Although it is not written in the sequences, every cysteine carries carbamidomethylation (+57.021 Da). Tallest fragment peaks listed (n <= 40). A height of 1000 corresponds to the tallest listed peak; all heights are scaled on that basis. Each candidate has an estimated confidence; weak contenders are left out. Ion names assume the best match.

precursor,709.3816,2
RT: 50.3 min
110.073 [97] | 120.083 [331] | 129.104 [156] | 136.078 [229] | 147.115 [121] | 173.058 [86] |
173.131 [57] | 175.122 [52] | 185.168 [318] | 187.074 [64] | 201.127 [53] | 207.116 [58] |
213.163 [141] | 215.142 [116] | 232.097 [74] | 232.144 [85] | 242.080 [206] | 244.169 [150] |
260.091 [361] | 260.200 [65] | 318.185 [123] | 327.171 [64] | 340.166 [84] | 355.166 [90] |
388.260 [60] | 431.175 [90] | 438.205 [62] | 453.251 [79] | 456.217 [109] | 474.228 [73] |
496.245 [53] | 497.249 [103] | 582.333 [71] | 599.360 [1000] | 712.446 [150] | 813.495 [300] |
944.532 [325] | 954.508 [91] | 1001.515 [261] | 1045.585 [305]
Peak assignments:
129.104  y1-18
147.115  y1
173.058  b2
173.131  int(SL-28)
201.127  int(SL)
215.142  int(LT)
232.097  a3
242.080  b3-18
260.091  b3
260.200  y2
340.166  int(PNGA)
355.166  b4-18
388.260  y4
453.251  int(PNGAL)
456.217  b5-18
474.228  b5
582.333  y6-17
599.360  y6
712.446  y7
813.495  y8
944.532  y9
1045.585  y10
First choice: DGSLTMTIPNGALK
Probability: 99%
Chemical formula: C60H104N16O21S | Monoisotopic mass: 1416.7283 Da | Mass error: +14.4 ppm | Explained intensity: 62% | Taxon: Carnobacterium divergens | Observed mass: 1416.749 Da | Residues whose order the peaks leave open: D1-G2, P9-N10, G11-A12

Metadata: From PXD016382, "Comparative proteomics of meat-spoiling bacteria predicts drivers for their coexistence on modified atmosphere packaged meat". The digestion used trypsin. The peptide ions were fragmented by HCD; the mass spectrometer was Q Exactive HF-X.